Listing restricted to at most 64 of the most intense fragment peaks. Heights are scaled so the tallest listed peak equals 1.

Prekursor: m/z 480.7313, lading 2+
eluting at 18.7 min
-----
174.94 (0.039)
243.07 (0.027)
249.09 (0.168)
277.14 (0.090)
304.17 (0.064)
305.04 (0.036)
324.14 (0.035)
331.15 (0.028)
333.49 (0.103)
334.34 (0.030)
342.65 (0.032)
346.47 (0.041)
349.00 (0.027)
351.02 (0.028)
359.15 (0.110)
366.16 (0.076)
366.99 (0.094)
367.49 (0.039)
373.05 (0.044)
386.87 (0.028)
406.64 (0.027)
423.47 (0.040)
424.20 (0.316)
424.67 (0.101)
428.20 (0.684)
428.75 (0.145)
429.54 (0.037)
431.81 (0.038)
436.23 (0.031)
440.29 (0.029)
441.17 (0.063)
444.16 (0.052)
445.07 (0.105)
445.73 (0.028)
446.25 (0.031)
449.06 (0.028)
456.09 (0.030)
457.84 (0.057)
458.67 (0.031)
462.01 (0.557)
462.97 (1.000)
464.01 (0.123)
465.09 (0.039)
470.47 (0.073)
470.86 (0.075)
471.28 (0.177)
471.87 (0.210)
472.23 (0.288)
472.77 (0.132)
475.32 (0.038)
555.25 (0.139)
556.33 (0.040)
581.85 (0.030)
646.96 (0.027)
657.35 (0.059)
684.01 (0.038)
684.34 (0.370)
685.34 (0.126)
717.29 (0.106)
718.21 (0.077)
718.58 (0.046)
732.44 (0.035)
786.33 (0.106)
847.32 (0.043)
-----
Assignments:
304.17 y2
441.17 y3
555.25 y4
684.34 y5
847.32 y6
424.20 y6²⁺
277.14 b2
657.35 b5
786.33 b6
249.09 a2
471.87 precursor-H2O²⁺
556.33 y4 isotope
685.34 y5 isotope
Candidate sequences:
#1 LYENHER	99%
Modifications: none | Theoretical neutral mass: 959.4461 Da | Precursor error: +2.0 ppm | Intensity explained: 26% | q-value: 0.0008 | Stretches of unproven order: none

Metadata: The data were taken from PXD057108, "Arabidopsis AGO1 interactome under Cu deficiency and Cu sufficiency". The sample derives from Arabidopsis thaliana. Conditions of this sample: strain: Col-0; material: seedlings; time: 12 days growth; extract: Strep-Tactin affinity purification of TST-AGO1 complexes. Enzymatic digestion was performed using trypsin. The peptide ions were fragmented by CID; the mass spectrometer was Orbitrap Fusion. Low-resolution MS/MS; allow 0.5 m/z on fragment masses.